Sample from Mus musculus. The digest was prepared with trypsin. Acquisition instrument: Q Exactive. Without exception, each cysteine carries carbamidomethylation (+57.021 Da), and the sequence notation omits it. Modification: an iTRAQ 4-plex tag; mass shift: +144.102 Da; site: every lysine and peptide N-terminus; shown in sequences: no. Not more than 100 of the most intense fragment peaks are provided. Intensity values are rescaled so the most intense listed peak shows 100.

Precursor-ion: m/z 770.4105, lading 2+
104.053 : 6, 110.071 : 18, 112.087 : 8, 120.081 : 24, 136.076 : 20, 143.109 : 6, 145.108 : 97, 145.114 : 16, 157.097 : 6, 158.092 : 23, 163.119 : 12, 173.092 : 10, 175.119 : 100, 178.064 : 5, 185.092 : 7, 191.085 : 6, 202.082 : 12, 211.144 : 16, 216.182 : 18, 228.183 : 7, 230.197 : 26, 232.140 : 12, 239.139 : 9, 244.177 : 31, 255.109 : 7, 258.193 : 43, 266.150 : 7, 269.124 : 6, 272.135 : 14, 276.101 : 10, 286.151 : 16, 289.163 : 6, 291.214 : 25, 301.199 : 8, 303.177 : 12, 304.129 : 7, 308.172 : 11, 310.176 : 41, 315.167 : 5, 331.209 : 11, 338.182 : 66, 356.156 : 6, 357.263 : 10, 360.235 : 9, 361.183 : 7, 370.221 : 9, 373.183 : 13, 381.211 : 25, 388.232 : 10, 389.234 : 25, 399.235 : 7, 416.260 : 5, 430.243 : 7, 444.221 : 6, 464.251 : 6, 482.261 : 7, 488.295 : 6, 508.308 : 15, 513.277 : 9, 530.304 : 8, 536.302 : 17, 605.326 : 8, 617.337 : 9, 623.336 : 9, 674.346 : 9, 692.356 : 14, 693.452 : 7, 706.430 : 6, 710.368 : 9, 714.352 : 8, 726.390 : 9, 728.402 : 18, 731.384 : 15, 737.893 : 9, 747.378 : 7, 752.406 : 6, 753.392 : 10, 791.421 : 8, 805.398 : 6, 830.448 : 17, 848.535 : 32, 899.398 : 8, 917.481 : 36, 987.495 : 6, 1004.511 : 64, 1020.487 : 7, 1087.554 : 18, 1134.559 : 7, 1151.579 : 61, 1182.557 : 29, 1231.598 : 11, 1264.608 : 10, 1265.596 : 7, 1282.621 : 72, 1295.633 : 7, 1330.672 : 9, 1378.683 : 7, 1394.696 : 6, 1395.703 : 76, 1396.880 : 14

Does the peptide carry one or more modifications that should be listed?
No reportable modification.

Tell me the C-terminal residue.
Arginine (R).

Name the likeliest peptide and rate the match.
#1 LMFSSVNSNLQR: 99%

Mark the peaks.
y(1) at 175.119, intact tag at 145.108, y(11) at 1282.621, y(9) at 1004.511, y(10) at 1151.579, b(1) at 258.193, y(8) at 917.481, a(1) at 230.197, b(2) at 389.234, imm(F) at 120.081, y(1)-NH3 at 158.092, y(7) at 830.448, b(3) at 536.302, y(2)-NH3 at 286.151, a(3) at 508.308, y(6) at 731.384, b(5)-H2O at 692.356, int. NS at 202.082, y(2) at 303.177, y(11)-H2O at 1264.608, b(4) at 623.336, b(5) at 710.368, y(5) at 617.337, y(4)-NH3 at 513.277, y(4) at 530.304, b(6)-H2O at 791.421, imm(R-NH3) at 112.087, b(4)-H2O at 605.326, y(6)-NH3 at 714.352, y(3)-NH3 at 399.235, y(10)-NH3 at 1134.559, y(11)-NH3 at 1265.596, imm(M) at 104.053, y(3) at 416.260, int. SNL at 315.167

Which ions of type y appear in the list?
y1, y2, y3, y4, y5, y6, y7, y8, y9, y10 and y11.

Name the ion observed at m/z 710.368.
Peak m/z 710.368 -> b(5): the first 5 residues (LMFSS), charge 1+.